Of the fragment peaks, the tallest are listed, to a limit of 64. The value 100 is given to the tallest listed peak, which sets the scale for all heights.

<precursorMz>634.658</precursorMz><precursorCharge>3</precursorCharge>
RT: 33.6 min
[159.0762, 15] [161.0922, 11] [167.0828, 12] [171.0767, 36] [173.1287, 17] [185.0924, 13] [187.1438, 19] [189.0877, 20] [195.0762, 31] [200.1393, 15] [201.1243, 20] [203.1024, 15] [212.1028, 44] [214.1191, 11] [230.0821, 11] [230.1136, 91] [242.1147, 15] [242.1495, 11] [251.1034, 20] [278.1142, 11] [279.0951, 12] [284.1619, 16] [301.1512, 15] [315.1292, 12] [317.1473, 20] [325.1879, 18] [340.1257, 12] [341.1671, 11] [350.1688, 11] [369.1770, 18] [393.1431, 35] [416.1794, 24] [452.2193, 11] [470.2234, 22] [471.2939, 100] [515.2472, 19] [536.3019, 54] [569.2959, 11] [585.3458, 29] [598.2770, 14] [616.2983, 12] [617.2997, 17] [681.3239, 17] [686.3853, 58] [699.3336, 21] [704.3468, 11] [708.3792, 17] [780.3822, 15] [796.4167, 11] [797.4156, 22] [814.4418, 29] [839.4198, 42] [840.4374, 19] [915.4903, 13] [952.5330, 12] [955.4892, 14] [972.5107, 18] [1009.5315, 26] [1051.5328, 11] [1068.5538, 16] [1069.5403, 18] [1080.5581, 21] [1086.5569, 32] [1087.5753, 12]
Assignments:
m/z 471.2939: y4
m/z 686.3853: y6 +TN
m/z 814.4418: y7 +Q
m/z 915.4903: y8 +T
m/z 972.5107: y9 +G
m/z 1086.5569: y10 +N
m/z 230.1136: b2 +TQ
m/z 301.1512: b3 +A
m/z 416.1794: b4 +D
m/z 515.2472: b5 +V
m/z 616.2983: b6 +T
m/z 797.4156: y7-17
m/z 955.4892: y9-17
m/z 1068.5538: y10-18
m/z 1069.5403: y10-17
m/z 212.1028: b2-18
m/z 699.3336: b7-18
m/z 159.0762: internal GT
m/z 173.1287: internal VT-28
m/z 185.0924: internal TT-18
m/z 201.1243: internal VT
m/z 203.1024: internal TT
m/z 214.1191: internal VN
m/z 315.1292: internal QAD
m/z 325.1879: internal PNI
Candidate peptides:
1) TQADVTTVNGTQTNPNIK, confident, 99%
Calculated mass: 1900.9490 Da | Intensity explained: 48% | Bonds covered: 11 of 17 | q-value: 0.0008 | Protein's organism: Homo sapiens | Residues whose order the peaks leave open: T1-Q2, T7-V8, T13-N14, P15-K18

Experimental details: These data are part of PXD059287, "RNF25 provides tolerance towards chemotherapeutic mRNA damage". This sample is of Homo sapiens origin. Sample conditions: strain: HAP1; material: cells; dose: 5 µM; time: 4 hours; extract: diGly (ubiquitin remnant) peptide enrichment. Protease for the digest: trypsin. The peptide ions were fragmented by HCD; the mass spectrometer was Q Exactive Plus.